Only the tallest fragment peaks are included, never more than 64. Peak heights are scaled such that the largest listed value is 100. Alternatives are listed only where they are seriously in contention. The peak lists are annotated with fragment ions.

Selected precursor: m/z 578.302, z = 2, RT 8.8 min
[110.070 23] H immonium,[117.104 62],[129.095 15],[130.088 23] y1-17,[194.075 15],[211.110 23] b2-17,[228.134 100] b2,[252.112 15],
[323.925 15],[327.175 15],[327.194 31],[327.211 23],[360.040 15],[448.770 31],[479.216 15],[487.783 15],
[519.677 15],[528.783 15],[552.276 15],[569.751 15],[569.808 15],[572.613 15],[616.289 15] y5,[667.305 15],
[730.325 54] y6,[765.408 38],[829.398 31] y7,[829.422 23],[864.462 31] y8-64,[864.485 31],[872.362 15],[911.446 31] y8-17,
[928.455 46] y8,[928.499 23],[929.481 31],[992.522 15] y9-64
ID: VQVVNHM(ox)GQK (90%)
Elemental formula: C48H82N16O15S
Share of listed intensity explained: 42%
Cleavages seen: 4 of 9
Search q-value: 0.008
Residues whose order the peaks leave open: V1-Q2, H6-K10

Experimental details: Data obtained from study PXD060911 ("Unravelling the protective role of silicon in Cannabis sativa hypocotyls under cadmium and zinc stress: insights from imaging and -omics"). The sample originates from Cannabis sativa. Cleavage enzyme: trypsin. The fragmentation method was CID, and the measurements were made on TripleTOF 6600.